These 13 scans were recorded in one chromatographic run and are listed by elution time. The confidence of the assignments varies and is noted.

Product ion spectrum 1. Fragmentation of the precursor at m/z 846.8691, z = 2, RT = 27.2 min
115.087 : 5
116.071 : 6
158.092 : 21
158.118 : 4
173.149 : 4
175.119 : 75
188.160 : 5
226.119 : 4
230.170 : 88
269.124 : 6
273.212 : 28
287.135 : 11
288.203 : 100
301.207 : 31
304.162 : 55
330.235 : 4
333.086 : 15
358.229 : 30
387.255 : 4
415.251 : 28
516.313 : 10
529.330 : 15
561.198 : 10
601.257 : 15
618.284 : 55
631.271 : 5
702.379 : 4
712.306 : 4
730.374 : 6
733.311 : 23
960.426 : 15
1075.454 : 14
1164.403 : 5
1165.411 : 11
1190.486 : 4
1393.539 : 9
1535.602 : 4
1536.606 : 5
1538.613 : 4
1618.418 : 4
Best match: (tmt)-AGGPW(diox)DDDNAEER, probability 90%
Molecular formula: C66[13C]4H102N19[15N]O29; Monoisotopic mass: 1691.7226 Da; Matched intensity: 69%; Cleavages seen: 8 of 12; Order not shown by the fragments: P4-W5, N9-E11
Fragment annotation: 175.12 -> y_1 | 304.16 -> y_2 | 618.28 -> y_5 | 733.31 -> y_6 | 301.21 -> b_1 | 358.23 -> b_2 | 415.25 -> b_3 | 730.37 -> b_5 | 960.43 -> b_7 | 1075.45 -> b_8 | 158.09 -> y_1-NH3 | 287.14 -> y_2-NH3 | 601.26 -> y_5-NH3 | 1164.40 -> y_9-NH3 | 273.21 -> a_1 | 330.24 -> a_2 | 387.26 -> a_3 | 702.38 -> a_5 | 230.17 -> whole tag

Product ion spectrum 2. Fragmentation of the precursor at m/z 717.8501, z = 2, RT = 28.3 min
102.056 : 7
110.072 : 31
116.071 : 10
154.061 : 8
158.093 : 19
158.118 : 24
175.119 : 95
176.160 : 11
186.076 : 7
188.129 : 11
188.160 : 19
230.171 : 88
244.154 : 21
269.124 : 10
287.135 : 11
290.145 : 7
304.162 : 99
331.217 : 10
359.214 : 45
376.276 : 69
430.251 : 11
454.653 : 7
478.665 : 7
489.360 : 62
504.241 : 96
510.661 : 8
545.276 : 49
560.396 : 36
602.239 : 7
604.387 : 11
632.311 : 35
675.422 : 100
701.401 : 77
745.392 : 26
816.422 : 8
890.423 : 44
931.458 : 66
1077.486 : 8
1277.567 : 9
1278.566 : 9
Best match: (tmt)-EADSLADAEER, probability 99%
Molecular formula: C55[13C]4H96N15[15N]O25; Monoisotopic mass: 1433.6837 Da; Matched intensity: 56%; Cleavages seen: 9 of 10; Order not shown by the fragments: A8-E9
Fragment annotation: 175.12 -> y_1 | 304.16 -> y_2 | 504.24 -> y_4 | 890.42 -> y_8 | 359.21 -> b_1 | 430.25 -> b_2 | 545.28 -> b_3 | 632.31 -> b_4 | 745.39 -> b_5 | 816.42 -> b_6 | 931.46 -> b_7 | 158.09 -> y_1-NH3 | 287.14 -> y_2-NH3 | 602.24 -> y_5-NH3 | 331.22 -> a_1 | 102.06 -> imm. E | 230.17 -> whole tag

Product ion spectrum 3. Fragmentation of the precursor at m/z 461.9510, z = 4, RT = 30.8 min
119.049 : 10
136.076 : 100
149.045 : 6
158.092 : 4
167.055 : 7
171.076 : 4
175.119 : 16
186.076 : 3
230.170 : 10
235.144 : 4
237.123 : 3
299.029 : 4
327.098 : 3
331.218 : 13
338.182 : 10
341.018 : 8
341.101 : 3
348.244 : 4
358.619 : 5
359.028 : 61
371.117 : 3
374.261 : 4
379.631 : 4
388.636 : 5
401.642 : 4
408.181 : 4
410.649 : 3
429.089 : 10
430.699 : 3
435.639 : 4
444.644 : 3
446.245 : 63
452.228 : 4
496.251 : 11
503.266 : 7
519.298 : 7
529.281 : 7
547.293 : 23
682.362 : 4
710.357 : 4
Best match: (tmt)-TDTYVTDNGDGTYR with a calcium ion in place of two protons (+37.947 Da); the site is not settled, probability 90%
Fragment annotation: 175.12 -> y_1 | 338.18 -> y_2 | 496.25 -> y_4 | 410.65 -> y_7++ | 331.22 -> b_1 | 446.25 -> b_2 | 547.29 -> b_3 | 710.36 -> b_4 | 158.09 -> y_1-NH3 | 401.64 -> y_7-H2O++ | 529.28 -> b_3-H2O | 519.30 -> a_3 | 682.36 -> a_4 | 136.08 -> imm. Y | 230.17 -> whole tag

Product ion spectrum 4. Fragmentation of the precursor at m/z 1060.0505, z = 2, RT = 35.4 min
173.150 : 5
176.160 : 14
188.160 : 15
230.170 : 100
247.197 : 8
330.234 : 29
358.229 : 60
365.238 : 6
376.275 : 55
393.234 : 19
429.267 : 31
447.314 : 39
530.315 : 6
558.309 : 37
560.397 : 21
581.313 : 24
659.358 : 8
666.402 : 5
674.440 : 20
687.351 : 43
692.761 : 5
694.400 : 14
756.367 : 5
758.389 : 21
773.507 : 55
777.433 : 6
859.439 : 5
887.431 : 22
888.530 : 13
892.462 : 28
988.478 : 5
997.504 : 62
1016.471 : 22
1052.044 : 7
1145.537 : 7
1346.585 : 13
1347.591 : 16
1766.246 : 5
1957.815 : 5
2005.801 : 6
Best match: (tmt)-QAEEAEEQSN(deam)VNLAK(tmt), probability 99%
Molecular formula: C83[13C]8H149N21[15N]2O34; Monoisotopic mass: 2118.0846 Da; Matched intensity: 72%; Cleavages seen: 13 of 14; Order not shown by the fragments: Q8-S9
Fragment annotation: 376.28 -> y_1 | 447.31 -> y_2 | 560.40 -> y_3 | 674.44 -> y_4 | 773.51 -> y_5 | 888.53 -> y_6 | 358.23 -> b_1 | 429.27 -> b_2 | 558.31 -> b_3 | 687.35 -> b_4 | 758.39 -> b_5 | 887.43 -> b_6 | 1016.47 -> b_7 | 1346.59 -> b_10 | 330.23 -> a_1 | 530.32 -> a_3 | 659.36 -> a_4 | 859.44 -> a_6 | 988.48 -> a_7 | 230.17 -> whole tag | 1347.59 -> b_10 isotope

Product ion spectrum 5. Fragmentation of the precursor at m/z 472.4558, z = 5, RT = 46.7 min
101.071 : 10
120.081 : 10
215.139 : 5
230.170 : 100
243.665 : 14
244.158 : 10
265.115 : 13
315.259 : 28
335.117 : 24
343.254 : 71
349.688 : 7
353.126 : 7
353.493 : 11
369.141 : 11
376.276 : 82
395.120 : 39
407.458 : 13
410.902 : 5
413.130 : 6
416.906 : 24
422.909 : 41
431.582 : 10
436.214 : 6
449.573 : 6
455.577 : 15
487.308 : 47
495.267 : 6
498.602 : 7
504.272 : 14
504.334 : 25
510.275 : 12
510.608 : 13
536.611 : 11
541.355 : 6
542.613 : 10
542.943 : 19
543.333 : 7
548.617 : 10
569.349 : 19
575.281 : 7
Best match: (tmt)-IPEGEK(tmt)VDFDDIQK(tmt) + a calcium ion in place of two protons (+37.947 Da) (site open), probability 40%
Fragment annotation: 376.28 -> y_1 | 504.33 -> y_2 | 343.25 -> b_1 | 569.35 -> b_3 | 487.31 -> y_2-NH3 | 244.16 -> y_2-NH3++ | 315.26 -> a_1 | 541.36 -> a_3 | 101.07 -> imm. Q | 120.08 -> imm. F | 230.17 -> whole tag

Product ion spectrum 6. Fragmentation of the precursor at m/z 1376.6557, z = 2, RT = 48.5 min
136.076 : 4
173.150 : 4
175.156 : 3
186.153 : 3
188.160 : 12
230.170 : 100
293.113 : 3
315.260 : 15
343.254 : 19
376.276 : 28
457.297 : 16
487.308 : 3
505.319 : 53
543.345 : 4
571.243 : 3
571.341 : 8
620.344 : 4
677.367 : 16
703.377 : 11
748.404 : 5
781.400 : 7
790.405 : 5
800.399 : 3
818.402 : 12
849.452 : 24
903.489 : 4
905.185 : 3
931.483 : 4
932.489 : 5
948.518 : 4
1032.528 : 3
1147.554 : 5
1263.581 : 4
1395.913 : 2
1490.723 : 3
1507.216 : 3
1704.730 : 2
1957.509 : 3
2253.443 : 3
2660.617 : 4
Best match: (tmt)-INNC(cam)SLTDDSEYYVTAGDEK(tmt), probability 99%
Molecular formula: C111[13C]8H184N26[15N]2O44S; Monoisotopic mass: 2751.2951 Da; Matched intensity: 83%; Cleavages seen: 15 of 19; Order not shown by the fragments: C4-S5, S10-Y13
Fragment annotation: 376.28 -> y_1 | 505.32 -> y_2 | 620.34 -> y_3 | 677.37 -> y_4 | 748.40 -> y_5 | 849.45 -> y_6 | 948.52 -> y_7 | 1490.72 -> y_11 | 343.25 -> b_1 | 457.30 -> b_2 | 571.34 -> b_3 | 818.40 -> b_5 | 931.48 -> b_6 | 1032.53 -> b_7 | 1147.55 -> b_8 | 487.31 -> y_2-H2O | 800.40 -> b_5-H2O | 315.26 -> a_1 | 543.35 -> a_3 | 790.41 -> a_5 | 903.49 -> a_6 | 293.11 -> EY internal | 136.08 -> imm. Y | 230.17 -> whole tag

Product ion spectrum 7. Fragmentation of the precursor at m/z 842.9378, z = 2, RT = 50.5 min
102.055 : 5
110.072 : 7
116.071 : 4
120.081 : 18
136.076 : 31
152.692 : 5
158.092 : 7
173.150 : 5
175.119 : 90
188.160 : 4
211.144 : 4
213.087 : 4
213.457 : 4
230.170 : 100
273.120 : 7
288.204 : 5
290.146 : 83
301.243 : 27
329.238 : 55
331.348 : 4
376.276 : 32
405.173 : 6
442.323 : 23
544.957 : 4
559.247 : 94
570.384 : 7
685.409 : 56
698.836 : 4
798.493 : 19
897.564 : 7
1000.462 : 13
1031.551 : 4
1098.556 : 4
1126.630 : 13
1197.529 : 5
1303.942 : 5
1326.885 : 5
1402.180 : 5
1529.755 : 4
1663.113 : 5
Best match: (tmt)-VLQDLVNDGPDDR, probability 99%
Molecular formula: C68[13C]4H118N19[15N]O26; Monoisotopic mass: 1683.8631 Da; Matched intensity: 78%; Cleavages seen: 10 of 12; Order not shown by the fragments: N7-D8, G9-P10
Fragment annotation: 175.12 -> y_1 | 290.15 -> y_2 | 405.17 -> y_3 | 559.25 -> y_5 | 1000.46 -> y_9 | 329.24 -> b_1 | 442.32 -> b_2 | 570.38 -> b_3 | 685.41 -> b_4 | 798.49 -> b_5 | 897.56 -> b_6 | 1126.63 -> b_8 | 158.09 -> y_1-NH3 | 273.12 -> y_2-NH3 | 301.24 -> a_1 | 213.09 -> PD internal | 230.17 -> whole tag

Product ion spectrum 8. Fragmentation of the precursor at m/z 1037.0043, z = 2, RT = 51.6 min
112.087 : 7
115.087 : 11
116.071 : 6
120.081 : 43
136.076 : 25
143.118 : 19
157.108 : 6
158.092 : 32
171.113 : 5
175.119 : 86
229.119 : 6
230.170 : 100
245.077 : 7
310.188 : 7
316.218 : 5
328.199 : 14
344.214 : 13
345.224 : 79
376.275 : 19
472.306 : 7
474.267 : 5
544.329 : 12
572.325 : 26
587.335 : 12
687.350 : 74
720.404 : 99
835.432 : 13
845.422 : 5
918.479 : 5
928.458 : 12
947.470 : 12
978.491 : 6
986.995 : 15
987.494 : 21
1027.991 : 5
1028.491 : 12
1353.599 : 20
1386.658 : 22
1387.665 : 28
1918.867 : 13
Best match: (tmt)-NK(succ)DTGTYEDFVEGLR, probability 90%
Molecular formula: C87[13C]4H138N21[15N]O33; Monoisotopic mass: 2071.9901 Da; Matched intensity: 85%; Cleavages seen: 9 of 14; Order not shown by the fragments: T4-G5, T6-E8, F10-V11, G13-L14
Fragment annotation: 175.12 -> y_1 | 345.22 -> y_3 | 474.27 -> y_4 | 720.40 -> y_6 | 835.43 -> y_7 | 1386.66 -> y_12 | 344.21 -> b_1 | 572.33 -> b_2 | 687.35 -> b_3 | 845.42 -> b_5 | 1353.60 -> b_9 | 157.11 -> y_1-H2O | 158.09 -> y_1-NH3 | 328.20 -> y_3-NH3 | 928.46 -> b_6-H2O | 316.22 -> a_1 | 544.33 -> a_2 | 1027.99 -> parent-H2O++ | 1028.49 -> parent-NH3++ | 143.12 -> GL-CO internal | 171.11 -> GL internal | 229.12 -> VE internal | 245.08 -> ED internal | 112.09 -> imm. R-NH3 | 120.08 -> imm. F | 136.08 -> imm. Y | 230.17 -> whole tag | 1387.67 -> y_12 isotope

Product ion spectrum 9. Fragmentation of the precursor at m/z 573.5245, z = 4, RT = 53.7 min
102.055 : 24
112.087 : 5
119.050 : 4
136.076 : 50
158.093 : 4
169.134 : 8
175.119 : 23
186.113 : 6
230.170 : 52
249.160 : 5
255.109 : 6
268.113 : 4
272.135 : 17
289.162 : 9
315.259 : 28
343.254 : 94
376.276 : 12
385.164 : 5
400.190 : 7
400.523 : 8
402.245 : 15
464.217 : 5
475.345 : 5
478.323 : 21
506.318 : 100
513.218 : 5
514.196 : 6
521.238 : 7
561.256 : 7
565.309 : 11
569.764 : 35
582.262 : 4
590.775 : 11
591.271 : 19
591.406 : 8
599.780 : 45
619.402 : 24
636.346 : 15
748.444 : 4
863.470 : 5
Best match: (tmt)-LYLEDDDPVQAEAYINR and a calcium ion in place of two protons (+37.947 Da), position not fixed by the fragments, probability 90%
Fragment annotation: 175.12 -> y_1 | 289.16 -> y_2 | 402.25 -> y_3 | 565.31 -> y_4 | 636.35 -> y_5 | 599.78 -> y_10++ | 343.25 -> b_1 | 506.32 -> b_2 | 619.40 -> b_3 | 748.44 -> b_4 | 863.47 -> b_5 | 158.09 -> y_1-NH3 | 272.14 -> y_2-NH3 | 590.78 -> y_10-H2O++ | 591.27 -> y_10-NH3++ | 315.26 -> a_1 | 478.32 -> a_2 | 591.41 -> a_3 | 102.06 -> imm. E | 112.09 -> imm. R-NH3 | 136.08 -> imm. Y | 230.17 -> whole tag

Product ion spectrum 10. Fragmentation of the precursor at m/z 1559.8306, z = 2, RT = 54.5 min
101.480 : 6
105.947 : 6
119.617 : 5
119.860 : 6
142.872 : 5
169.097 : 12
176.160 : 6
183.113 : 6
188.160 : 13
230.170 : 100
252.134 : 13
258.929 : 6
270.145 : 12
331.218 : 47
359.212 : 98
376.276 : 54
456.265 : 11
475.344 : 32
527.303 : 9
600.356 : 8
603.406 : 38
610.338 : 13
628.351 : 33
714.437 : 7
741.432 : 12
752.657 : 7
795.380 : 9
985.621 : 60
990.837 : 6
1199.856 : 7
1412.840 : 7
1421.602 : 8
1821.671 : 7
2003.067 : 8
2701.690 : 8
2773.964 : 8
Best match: (tmt)-EPATIM(ox)EEAVSIDVTQGDPATLQVK(tmt) at M+2, probability 90%
Molecular formula: C129[13C]8H228N30[15N]2O47S; Monoisotopic mass: 3115.6364 Da; Matched intensity: 80%; Cleavages seen: 9 of 24; Order not shown by the fragments: M6-D18, P19-L22
Fragment annotation: 376.28 -> y_1 | 475.34 -> y_2 | 603.41 -> y_3 | 985.62 -> y_7 | 359.21 -> b_1 | 456.27 -> b_2 | 527.30 -> b_3 | 628.35 -> b_4 | 741.43 -> b_5 | 610.34 -> b_4-H2O | 331.22 -> a_1 | 600.36 -> a_4 | 169.10 -> PA internal | 252.13 -> PAT-H2O internal | 270.15 -> PAT internal | 230.17 -> whole tag

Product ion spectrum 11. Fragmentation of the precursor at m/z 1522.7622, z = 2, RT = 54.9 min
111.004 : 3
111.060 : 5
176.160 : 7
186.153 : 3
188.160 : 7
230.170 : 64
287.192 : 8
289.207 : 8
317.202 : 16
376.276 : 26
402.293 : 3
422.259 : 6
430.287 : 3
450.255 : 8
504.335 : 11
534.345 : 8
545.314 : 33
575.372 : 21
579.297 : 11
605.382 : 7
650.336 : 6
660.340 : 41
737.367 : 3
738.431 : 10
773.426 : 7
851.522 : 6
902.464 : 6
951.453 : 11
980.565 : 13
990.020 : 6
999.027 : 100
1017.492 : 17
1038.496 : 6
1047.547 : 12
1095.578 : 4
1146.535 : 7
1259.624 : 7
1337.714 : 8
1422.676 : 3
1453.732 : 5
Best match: (tmt)-GYEASVDSLTFGAVTGPDPSEEAGTK(tmt) at M+1, probability 90%
Molecular formula: C127[13C]8H209N29[15N]2O48; Monoisotopic mass: 3042.5075 Da; Matched intensity: 32%; Cleavages seen: 11 of 25; Order not shown by the fragments: V6-S8, L9-G16, P17-D18, P19-E22, G24-T25
Fragment annotation: 376.28 -> y_1 | 534.35 -> y_3 | 605.38 -> y_4 | 1047.55 -> y_8 | 1259.62 -> y_10 | 287.19 -> b_1 | 450.26 -> b_2 | 579.30 -> b_3 | 650.34 -> b_4 | 737.37 -> b_5 | 1038.50 -> b_8 | 422.26 -> a_2 | 230.17 -> whole tag

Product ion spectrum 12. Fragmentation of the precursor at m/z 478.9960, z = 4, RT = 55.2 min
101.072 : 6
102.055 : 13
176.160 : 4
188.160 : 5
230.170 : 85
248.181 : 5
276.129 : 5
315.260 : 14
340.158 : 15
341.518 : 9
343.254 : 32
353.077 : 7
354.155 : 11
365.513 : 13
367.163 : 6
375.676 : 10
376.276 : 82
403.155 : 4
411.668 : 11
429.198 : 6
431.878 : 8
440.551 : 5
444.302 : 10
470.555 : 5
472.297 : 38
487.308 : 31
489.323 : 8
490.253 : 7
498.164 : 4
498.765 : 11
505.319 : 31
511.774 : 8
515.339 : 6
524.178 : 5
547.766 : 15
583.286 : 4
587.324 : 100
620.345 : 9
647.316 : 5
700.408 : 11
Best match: (tmt)-LEDLLQDAQDEK(tmt) with a calcium ion in place of two protons (+37.947 Da); the site is not settled, probability 90%
Fragment annotation: 376.28 -> y_1 | 505.32 -> y_2 | 620.35 -> y_3 | 343.25 -> b_1 | 472.30 -> b_2 | 587.32 -> b_3 | 700.41 -> b_4 | 487.31 -> y_2-H2O | 315.26 -> a_1 | 444.30 -> a_2 | 353.08 -> QD(ca)A internal | 101.07 -> imm. Q | 102.06 -> imm. E | 230.17 -> whole tag

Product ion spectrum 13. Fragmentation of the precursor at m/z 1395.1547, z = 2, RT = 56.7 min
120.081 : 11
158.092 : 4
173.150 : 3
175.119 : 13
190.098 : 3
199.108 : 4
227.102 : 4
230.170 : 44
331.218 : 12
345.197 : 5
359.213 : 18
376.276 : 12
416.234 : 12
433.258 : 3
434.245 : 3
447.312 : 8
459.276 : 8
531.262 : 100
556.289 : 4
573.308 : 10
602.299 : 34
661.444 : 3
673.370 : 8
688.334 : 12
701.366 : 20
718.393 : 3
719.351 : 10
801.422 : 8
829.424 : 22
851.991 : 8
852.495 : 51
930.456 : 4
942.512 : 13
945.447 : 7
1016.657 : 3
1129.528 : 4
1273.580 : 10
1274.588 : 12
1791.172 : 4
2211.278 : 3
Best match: (tmt)-EGDAVQLLC(cam)QGDGSPSPEYSFFR at M+1, probability 70% or (tmt)-EGDAVQLLC(cam)Q(deam)GDGSPSPEYSFFR, probability 30%
The extra dalton could be deamidation or an isotope peak.
Fragment annotation (best match): 175.12 -> y_1 | 556.29 -> y_4 | 719.35 -> y_5 | 945.45 -> y_7 | 1129.53 -> y_9 | 1273.58 -> y_11 | 359.21 -> b_1 | 416.23 -> b_2 | 531.26 -> b_3 | 602.30 -> b_4 | 701.37 -> b_5 | 829.42 -> b_6 | 942.51 -> b_7 | 158.09 -> y_1-NH3 | 331.22 -> a_1 | 673.37 -> a_5 | 199.11 -> PE-CO internal | 227.10 -> PE internal | 120.08 -> imm. F | 230.17 -> whole tag | 1274.59 -> y_11 isotope

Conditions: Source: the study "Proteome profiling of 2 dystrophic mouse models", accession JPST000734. The sample was obtained from Mus musculus. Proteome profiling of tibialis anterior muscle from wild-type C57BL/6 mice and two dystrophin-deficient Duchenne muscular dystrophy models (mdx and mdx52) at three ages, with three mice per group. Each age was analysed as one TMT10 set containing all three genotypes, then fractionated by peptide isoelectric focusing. Experimental condition: strain: C57BL/6 background; material: tibialis anterior muscle; health: mixed: healthy and Duchenne muscular dystrophy models; multiplexed genotypes: wild type, mdx, mdx52 (3 mice each); fraction: IEF fraction 06. Digestion was done with trypsin. Instrument: Q Exactive; fragmentation: HCD.